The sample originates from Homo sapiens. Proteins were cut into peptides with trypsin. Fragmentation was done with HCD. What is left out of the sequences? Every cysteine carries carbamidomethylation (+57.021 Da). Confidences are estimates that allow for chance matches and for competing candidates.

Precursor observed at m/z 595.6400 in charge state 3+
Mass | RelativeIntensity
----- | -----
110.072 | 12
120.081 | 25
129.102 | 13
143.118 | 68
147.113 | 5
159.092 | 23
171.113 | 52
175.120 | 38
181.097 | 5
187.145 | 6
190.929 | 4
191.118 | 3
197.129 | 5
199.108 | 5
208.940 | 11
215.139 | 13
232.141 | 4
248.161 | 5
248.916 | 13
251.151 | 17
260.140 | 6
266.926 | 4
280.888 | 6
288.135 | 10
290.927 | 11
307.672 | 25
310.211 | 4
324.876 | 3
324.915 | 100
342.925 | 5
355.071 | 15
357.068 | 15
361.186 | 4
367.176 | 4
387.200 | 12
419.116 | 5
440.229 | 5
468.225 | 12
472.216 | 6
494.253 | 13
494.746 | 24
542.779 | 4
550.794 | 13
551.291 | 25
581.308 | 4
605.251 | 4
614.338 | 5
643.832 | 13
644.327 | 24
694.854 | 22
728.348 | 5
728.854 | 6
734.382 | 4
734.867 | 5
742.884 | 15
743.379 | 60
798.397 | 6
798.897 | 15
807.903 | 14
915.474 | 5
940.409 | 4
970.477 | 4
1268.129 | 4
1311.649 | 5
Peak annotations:
| m/z | ion |
|---|---|
| 175.12 | y1 +R |
| 387.20 | y3 +PD |
| 614.34 | y5 +AR |
| 307.67 | y5(2+) |
| 494.75 | y9(2+) |
| 551.29 | y10(2+) +L |
| 644.33 | y11(2+) +W |
| 694.85 | y12(2+) +T |
| 743.38 | y13(2+) +P |
| 807.90 | y14(2+) +E |
| 171.11 | b2 +AV |
| 970.48 | y9-H2O |
| 542.78 | y10-NH3(2+) |
| 734.87 | y13-NH3(2+) |
| 798.90 | y14-H2O(2+) |
| 143.12 | a2 |
| 181.10 | PT-H2O internal |
| 187.15 | LT-CO internal |
| 197.13 | LT-H2O internal |
| 199.11 | PT internal |
| 215.14 | LT internal |
| 260.14 | TW-CO internal |
| 288.14 | TW internal |
| 440.23 | N[+0.9840]ARP internal |
| 159.09 | imm W |
Peptide call: AVEPTWLTASN[+0.9840]ARPDR
Chance of being right: 0.90
Modified residues: deamidation on N11 | Matched intensity: 54% | Bonds covered: 9 of 15 | Taxon: Homo sapiens | Precursor neutral mass: 1783.898 Da | Stretches of unproven order: A1-V2, T8-N11, A12-R13, P14-D15